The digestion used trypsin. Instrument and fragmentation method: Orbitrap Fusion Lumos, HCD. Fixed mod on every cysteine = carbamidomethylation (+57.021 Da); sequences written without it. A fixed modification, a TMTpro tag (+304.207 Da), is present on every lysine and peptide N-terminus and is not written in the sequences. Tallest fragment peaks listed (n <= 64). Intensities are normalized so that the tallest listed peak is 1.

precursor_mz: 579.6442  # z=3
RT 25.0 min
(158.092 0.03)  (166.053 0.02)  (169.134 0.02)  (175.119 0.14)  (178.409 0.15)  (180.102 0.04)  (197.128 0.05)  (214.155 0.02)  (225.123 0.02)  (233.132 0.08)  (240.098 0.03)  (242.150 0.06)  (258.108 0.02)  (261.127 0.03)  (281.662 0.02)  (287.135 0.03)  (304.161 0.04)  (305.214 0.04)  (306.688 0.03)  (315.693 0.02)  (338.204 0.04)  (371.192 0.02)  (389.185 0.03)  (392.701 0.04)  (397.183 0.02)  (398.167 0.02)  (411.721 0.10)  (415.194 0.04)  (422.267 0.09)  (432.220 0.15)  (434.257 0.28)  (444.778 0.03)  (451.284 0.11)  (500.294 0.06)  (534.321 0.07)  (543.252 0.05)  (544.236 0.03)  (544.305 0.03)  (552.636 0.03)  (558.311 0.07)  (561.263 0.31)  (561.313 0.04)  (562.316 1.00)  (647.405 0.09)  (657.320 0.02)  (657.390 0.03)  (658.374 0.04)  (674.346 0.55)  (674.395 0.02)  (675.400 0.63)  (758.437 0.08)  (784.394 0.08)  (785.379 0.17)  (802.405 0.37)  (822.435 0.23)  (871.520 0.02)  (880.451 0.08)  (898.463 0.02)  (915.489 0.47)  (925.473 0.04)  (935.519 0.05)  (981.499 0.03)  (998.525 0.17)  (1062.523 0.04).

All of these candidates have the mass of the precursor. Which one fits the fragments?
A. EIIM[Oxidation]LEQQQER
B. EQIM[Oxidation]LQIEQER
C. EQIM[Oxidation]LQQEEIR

B; EQIM[Oxidation]LQIEQER. Number of matched b and y ions: 4 for A, 13 for B and 10 for C.

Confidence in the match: 0.99
Annotation: y1-NH3 158.092 | y1 175.119 | int. QI-CO 214.155 | int. IM[Oxidation]-CO 233.132 | int. EQ-H2O 240.098 | int. QI 242.150 | int. EQ 258.108 | int. IM[Oxidation] 261.127 | y2-NH3 287.135 | y2 304.161 | tag ion 305.214 | int. QIE 371.192 | int. QIM[Oxidation] 389.185 | y6-H2O++ 392.701 | y3-NH3 415.194 | y3 432.220 | b1 434.257 | a2 534.321 | y4-H2O 543.252 | y4-NH3 544.236 | b2-H2O 544.305 | precursor-CH4SO+++ 558.311 | y4 561.263 | b2 562.316 | a3 647.405 | y5-NH3 657.320 | b3-H2O 657.390 | b3-NH3 658.374 | y5 674.346 | b3 675.400 | b4-CH4SO 758.437 | y6-H2O 784.394 | y6-NH3 785.379 | y6 802.405 | b4 822.435 | b5-CH4SO 871.520 | y7-NH3 898.463 | y7 915.489 | b5 935.519 | y8-CH4SO 998.525 | y8 1062.523